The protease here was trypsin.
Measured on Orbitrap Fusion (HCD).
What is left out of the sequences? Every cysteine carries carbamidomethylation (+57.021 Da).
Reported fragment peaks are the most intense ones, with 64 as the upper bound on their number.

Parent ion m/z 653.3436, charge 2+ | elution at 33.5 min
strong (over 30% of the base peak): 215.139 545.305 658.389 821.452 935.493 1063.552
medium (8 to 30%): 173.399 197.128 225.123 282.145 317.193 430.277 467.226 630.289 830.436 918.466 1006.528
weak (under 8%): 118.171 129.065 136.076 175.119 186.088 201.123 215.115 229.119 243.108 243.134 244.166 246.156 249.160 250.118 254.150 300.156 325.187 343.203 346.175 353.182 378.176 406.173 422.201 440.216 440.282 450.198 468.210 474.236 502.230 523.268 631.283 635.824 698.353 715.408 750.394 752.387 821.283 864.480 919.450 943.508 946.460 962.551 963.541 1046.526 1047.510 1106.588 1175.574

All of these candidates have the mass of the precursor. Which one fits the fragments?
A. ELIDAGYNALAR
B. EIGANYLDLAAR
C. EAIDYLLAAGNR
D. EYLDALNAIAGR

Selected: B, EIGANYLDLAAR. b and y ions with a match: 5 for A, 12 for B, 1 for C and 1 for D.

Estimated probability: 0.99
Peak assignments: [(129.065, "internal GA"), (136.076, "immonium Y"), (175.119, "y1"), (186.088, "internal AN"), (201.123, "internal LD-CO"), (215.139, "a2"), (225.123, "b2-H2O"), (229.119, "internal LD"), (243.108, "internal GAN"), (243.134, "b2"), (246.156, "y2"), (282.145, "b3-H2O"), (300.156, "b3"), (317.193, "y3"), (353.182, "b4-H2O"), (406.173, "internal GANY"), (430.277, "y4"), (467.226, "b5-H2O"), (468.210, "b5-NH3"), (545.305, "y5"), (630.289, "b6-H2O"), (658.389, "y6"), (821.452, "y7"), (918.466, "y8-NH3"), (935.493, "y8"), (1006.528, "y9"), (1046.526, "y10-NH3"), (1063.552, "y10")]